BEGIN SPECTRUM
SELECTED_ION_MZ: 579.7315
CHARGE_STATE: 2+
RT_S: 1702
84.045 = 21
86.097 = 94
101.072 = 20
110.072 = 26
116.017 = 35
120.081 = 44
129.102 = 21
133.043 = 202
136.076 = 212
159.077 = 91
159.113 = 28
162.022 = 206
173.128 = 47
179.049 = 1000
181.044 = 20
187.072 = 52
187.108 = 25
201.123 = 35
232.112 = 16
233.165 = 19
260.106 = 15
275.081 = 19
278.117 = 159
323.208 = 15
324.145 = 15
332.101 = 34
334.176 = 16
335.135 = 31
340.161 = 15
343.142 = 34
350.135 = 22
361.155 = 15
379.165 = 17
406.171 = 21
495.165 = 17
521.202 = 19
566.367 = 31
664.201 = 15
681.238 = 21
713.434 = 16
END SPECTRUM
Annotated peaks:
| m/z | ion |
|---|---|
| 179.049 | y1 +C[Carbamidomethyl] |
| 278.117 | y2 +V |
| 379.165 | y3 +T |
| 187.072 | b2 +DA |
| 350.135 | b3 +Y |
| 521.202 | b5 +GN |
| 260.106 | y2-H2O |
| 361.155 | y3-H2O |
| 664.201 | b6-NH3 |
| 159.077 | a2 |
| 173.128 | internal VT-CO |
| 201.123 | internal VT |
| 275.081 | internal NC[Carbamidomethyl] |
| 332.101 | internal GNC[Carbamidomethyl] |
| 335.135 | internal YGN |
| 406.171 | internal AYGN |
| 495.165 | internal YGNC[Carbamidomethyl] |
| 133.043 | immonium C(cam) |
| 136.076 | immonium Y |
ID: DAYGNC[Carbamidomethyl]VTVC[Carbamidomethyl]
Match probability: 0.99
PTMs: carbamidomethylation on C6 and carbamidomethylation on C10
Calculated mass: 1157.4481 Da
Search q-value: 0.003
Source protein: Multifunctional protein CAD (CAD, P27708)
Species: Homo sapiens
Peptide ends: one end was not made by the enzyme
Residues the ladder does not order: D1-A2, G4-N5, C6-V7

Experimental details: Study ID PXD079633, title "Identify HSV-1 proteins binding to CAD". Species: Homo sapiens. Experimental condition: strain: HEK293T; material: cell lysate; genotype: overexpression of Flag-tagged CAD; treatment: HSV-1 infection. Protease for the digest: trypsin. Measured on Q Exactive (HCD).